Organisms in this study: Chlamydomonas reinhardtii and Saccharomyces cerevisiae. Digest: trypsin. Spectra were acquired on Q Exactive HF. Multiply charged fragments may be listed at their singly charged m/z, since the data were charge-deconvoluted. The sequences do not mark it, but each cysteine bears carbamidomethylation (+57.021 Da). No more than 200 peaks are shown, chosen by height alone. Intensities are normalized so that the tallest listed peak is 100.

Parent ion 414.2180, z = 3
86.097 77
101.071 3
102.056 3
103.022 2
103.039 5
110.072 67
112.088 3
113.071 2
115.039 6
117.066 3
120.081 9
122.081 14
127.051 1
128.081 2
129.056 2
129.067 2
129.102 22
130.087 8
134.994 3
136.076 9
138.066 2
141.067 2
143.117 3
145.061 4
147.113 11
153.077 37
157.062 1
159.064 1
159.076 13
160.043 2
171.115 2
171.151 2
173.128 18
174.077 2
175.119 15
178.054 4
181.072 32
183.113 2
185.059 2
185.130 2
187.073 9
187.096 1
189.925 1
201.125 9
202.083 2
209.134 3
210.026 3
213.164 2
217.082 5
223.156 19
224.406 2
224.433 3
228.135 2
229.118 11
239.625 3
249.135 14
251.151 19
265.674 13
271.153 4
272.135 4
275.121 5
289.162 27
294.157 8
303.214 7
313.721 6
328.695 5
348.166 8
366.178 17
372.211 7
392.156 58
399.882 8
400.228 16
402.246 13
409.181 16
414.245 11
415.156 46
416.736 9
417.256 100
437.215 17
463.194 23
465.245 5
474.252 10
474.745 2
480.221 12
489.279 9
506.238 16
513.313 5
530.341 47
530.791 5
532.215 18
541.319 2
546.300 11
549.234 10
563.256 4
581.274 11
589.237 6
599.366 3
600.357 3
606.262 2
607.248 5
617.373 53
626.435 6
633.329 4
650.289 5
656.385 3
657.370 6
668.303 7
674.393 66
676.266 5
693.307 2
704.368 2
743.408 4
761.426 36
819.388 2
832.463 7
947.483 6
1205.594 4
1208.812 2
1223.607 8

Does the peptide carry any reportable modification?
Yep: carbamylation on the N-terminus.

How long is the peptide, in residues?
11 residues in total.

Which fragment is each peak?
147.113,y_1
303.214,y_2
417.256,y_3
209.134,y_3²⁺
530.341,y_4
265.674,y_4²⁺
617.373,y_5
674.393,y_6
761.426,y_7
832.463,y_8
416.736,y_8²⁺
947.483,y_9
474.252,y_9²⁺
530.791,y_10²⁺
181.072,b_1
294.157,b_2
409.181,b_3
480.221,b_4
129.102,y_1-H2O
130.087,y_1-NH3
400.228,y_3-NH3
513.313,y_4-NH3
599.366,y_5-H2O
656.385,y_6-H2O
657.370,y_6-NH3
328.695,y_6-H2O²⁺
372.211,y_7-H2O²⁺
465.245,y_9-H2O²⁺
275.121,b_5-H2O²⁺
606.262,b_6-H2O
153.077,a_1
117.066,int(SG-CO)
127.051,int(SG-H2O)
141.067,int(AS-H2O)
145.061,int(SG)
159.076,int(AS)
173.128,int(SI-CO)
183.113,int(SI-H2O)
187.073,int(DA)
201.125,int(SI)
228.135,int(IN)
229.118,int(ID)
271.153,int(NR)
86.097,imm. L/I
110.072,imm. H
112.088,imm. R-NH3

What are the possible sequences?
{"[+43.0058]-HIDASGSINRK": "90%"}

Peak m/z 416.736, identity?
m/z 416.736 corresponds to y_8²⁺, i.e. the last 8 residues (ASGSINRK), charge 2+.

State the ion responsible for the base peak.
That peak, m/z 417.256, is y_3: the last 3 residues (NRK), charge 1+.

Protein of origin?
Small ribosomal subunit protein eS19A (RPS19A, P07280, Saccharomyces cerevisiae), residues 93 to 103 (shared; other genes: 1).

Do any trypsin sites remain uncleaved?
1 skipped, after R10.